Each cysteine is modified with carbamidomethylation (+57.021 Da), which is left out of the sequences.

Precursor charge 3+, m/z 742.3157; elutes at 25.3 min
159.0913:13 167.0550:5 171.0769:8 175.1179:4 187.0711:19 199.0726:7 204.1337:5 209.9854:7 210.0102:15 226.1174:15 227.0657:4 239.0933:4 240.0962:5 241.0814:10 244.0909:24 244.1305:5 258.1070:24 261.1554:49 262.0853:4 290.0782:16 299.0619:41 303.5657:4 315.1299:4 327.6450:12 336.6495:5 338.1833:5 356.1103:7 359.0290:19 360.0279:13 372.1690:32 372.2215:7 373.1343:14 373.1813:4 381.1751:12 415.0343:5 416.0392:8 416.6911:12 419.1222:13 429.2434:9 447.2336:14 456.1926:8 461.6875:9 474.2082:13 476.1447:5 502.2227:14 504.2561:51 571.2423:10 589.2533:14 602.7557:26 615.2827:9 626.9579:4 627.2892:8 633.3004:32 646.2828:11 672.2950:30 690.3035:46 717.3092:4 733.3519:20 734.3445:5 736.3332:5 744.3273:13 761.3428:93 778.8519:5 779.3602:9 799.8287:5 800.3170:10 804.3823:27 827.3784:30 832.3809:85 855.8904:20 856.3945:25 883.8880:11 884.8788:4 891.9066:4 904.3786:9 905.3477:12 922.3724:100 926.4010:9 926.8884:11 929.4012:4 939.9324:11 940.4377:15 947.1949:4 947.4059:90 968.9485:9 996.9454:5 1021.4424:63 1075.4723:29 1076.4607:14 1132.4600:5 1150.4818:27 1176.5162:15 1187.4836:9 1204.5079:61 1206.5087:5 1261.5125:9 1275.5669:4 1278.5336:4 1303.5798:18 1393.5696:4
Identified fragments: 922.3724 y7; 761.3428 b7; 947.4059 b9; 832.3809 b8; 1021.4424 y8; 1204.5079 b11; 504.2561 y4; 261.1554 y2; 690.3035 b6; 633.3004 y5; 372.1690 b7-H2O^2; 672.2950 b6-H2O; 1075.4723 b10; 1150.4818 y9; 804.3823 a8; 602.7557 b11^2; 244.0909 internal-DQ; 258.1070 internal-QE; 733.3519 a7; 187.0711 internal-AD; 1303.5798 b12; 290.0782 internal-CE; 1176.5162 a11; 373.1343 internal-DQE; 589.2533 b5; 447.2336 y3; 502.2227 b4; 474.2082 b9^2; 419.1222 internal-CEE; 159.0913 imm. W; 905.3477 y7-NH3; 416.6911 b8^2; 381.1751 b7^2; 926.8884 y16^2; 571.2423 b5-H2O; 1187.4836 b11-NH3; 1261.5125 y10-NH3; 615.2827 y5-H2O; 461.6875 y7^2; 244.1305 y2-NH3; 476.1447 internal-CEEG; 240.0962 internal-QE-H2O; 336.6495 b6-H2O^2; 1132.4600 y9-H2O; 1393.5696 y11; 315.1299 internal-ADQ; 262.0853 internal-CE-CO; 929.4012 b9-H2O; 1278.5336 y10; 373.1813 b3
Best match: RESESTAADQEVCEEGWNK, high
Mass error: -3.9 ppm; Intensity explained: 72%; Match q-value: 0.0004; Measured neutral mass: 2223.925 Da; Order taken from the database: R1-S3, C13-E14, N18-K19

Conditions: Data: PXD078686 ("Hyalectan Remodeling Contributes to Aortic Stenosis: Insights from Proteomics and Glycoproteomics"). The sample under study is from Homo sapiens. Conditions of this sample: material: aortic valve leaflet; extract: 4 M guanidine hydrochloride extract (core matrisome), deglycosylated. Digestion protease: trypsin. The fragmentation method was HCD, and the measurements were made on Q Exactive HF.